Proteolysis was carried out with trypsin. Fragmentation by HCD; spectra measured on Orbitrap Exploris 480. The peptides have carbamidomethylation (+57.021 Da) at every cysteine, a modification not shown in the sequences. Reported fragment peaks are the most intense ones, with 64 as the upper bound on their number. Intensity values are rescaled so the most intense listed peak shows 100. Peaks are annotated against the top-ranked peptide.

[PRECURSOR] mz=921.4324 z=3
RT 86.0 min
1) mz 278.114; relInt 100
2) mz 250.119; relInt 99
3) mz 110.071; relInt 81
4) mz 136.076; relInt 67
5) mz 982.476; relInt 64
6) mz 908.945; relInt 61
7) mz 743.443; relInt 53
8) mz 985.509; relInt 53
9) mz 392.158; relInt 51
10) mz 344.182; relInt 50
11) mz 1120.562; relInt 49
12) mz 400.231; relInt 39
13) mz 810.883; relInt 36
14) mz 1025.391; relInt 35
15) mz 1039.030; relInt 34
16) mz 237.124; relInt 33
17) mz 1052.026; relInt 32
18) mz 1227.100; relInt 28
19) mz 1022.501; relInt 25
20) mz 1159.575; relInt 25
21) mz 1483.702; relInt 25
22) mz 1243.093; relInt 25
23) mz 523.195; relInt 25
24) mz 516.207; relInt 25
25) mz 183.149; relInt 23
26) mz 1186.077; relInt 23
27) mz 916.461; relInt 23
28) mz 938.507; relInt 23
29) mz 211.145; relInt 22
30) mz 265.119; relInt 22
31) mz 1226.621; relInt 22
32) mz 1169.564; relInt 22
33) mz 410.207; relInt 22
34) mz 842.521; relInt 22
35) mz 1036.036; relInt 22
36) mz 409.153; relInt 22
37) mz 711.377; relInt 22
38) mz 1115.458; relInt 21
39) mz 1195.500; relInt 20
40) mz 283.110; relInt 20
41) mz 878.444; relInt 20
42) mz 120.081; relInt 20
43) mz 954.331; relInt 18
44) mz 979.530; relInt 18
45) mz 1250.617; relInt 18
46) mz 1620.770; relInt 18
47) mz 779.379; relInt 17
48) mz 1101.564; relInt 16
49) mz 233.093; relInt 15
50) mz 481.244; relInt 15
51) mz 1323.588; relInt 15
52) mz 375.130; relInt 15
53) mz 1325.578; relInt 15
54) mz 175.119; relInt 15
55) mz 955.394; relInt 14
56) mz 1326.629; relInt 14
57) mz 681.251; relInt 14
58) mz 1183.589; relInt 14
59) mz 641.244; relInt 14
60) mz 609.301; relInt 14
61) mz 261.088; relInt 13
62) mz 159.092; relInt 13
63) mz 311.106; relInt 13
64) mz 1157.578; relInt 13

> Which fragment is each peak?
{"y3": 344.182, "y4": 481.244, "y5": 609.301, "y9": 1022.501, "y10": 1169.564, "y12": 1483.702, "y13": 1620.770, "y13++": 810.883, "y15++": 908.945, "y16++": 982.476, "y17++": 1039.030, "y18++": 1120.562, "y19++": 1186.077, "y20++": 1243.093, "b2": 278.114, "b3": 392.158, "b4": 523.195, "y7-H2O++": 410.207, "b2-NH3": 261.088, "b3-NH3": 375.130, "a2": 250.119, "internal-PI-CO": 183.149, "internal-PI": 211.145, "internal-YNM": 409.153, "imm(H)": 110.071, "imm(F)": 120.081, "imm(Y)": 136.076, "imm(W)": 159.092}

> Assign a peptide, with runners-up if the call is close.
NYNMYIFPVHWQFGQLDQHPID
ID confidence: 99%

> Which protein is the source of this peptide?
SPARC (Sparc, P07214), residues 222 to 243.

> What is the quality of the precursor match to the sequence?
A theoretical m/z of 921.4322 puts the error at +0.2 ppm.

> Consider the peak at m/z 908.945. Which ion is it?
The ion y15++ accounts for m/z 908.945: the last 15 residues (PVHWQFGQLDQHPID), charge 2+.